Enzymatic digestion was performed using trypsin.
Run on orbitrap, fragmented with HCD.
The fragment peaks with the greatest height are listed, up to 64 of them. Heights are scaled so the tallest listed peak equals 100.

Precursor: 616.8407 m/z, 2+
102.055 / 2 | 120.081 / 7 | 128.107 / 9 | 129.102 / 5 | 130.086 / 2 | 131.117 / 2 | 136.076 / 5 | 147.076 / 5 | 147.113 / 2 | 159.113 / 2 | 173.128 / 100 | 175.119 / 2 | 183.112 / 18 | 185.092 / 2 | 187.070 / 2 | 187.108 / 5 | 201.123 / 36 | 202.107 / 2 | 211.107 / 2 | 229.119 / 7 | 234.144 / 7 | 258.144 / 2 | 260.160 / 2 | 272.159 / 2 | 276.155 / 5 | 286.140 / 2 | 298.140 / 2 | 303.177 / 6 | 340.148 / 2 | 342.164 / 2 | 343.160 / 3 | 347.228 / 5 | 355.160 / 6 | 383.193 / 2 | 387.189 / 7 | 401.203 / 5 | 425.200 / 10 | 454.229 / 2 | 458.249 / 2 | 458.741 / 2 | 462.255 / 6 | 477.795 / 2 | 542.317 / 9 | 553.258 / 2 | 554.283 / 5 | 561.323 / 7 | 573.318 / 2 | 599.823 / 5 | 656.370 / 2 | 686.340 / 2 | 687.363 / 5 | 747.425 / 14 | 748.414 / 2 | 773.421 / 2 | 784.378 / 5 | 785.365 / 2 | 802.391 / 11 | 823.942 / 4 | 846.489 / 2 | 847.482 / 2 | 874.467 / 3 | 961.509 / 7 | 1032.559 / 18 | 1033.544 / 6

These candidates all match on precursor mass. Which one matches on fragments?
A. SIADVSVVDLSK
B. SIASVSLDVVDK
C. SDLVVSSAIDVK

Result: A, SIADVSVVDLSK. Per candidate, the matched b and y ions number 13 for A, 6 for B and 2 for C.

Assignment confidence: almost certain, 99%
Identified fragments:
ion	m/z
y1-H2O	129.102
y1-NH3	130.086
y1	147.113
int. VS-CO	159.113
a2	173.128
b2-H2O	183.112
int. AD	187.070
int. VS	187.108
b2	201.123
int. DL	229.119
y2	234.144
b3	272.159
int. ADV	286.140
y3	347.228
b4	387.189
int. DVSV	401.203
y4	462.255
y5	561.323
y11^2	573.318
y7	747.425
y8	846.489
y9	961.509
y10	1032.559